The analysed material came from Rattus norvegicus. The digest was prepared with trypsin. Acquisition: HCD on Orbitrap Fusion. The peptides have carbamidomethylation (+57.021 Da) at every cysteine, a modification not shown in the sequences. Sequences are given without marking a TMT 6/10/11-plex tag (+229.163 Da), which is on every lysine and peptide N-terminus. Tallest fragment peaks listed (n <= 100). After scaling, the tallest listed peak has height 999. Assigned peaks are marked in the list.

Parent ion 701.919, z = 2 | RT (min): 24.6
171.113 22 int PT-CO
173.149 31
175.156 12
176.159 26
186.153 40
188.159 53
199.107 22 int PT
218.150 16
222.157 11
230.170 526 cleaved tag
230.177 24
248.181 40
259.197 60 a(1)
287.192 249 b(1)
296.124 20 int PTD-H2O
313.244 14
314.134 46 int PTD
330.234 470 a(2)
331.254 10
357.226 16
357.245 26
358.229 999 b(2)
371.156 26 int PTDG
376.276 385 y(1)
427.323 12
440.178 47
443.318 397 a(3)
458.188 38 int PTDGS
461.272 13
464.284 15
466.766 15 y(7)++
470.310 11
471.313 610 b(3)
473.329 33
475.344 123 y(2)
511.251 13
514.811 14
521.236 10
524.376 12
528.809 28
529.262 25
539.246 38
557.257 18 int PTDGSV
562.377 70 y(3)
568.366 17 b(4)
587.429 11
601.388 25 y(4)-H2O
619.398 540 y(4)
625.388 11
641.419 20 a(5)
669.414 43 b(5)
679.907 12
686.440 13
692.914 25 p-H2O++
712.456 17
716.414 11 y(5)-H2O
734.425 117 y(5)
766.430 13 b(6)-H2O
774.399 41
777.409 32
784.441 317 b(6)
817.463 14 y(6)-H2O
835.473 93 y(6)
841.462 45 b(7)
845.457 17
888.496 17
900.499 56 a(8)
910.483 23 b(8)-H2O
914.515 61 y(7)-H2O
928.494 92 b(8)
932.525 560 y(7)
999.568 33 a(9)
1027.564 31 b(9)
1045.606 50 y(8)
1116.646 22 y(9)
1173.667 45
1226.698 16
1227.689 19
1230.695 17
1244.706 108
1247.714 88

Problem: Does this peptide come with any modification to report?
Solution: No, nothing to report.

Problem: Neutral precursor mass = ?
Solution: In daltons, 1401.823, from (m/z − 1.00728) × 2.

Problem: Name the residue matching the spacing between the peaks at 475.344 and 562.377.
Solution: Subtraction gives 87.033, which matches the residue mass of serine (S) (87.032).

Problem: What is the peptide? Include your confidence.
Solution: GALPTDGSVK
Est. probability: 0.99

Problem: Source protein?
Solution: Protein sel-1 homolog 1 (Sel1l, Q80Z70), residues 37 to 46; number of other genes with the same peptide: 1.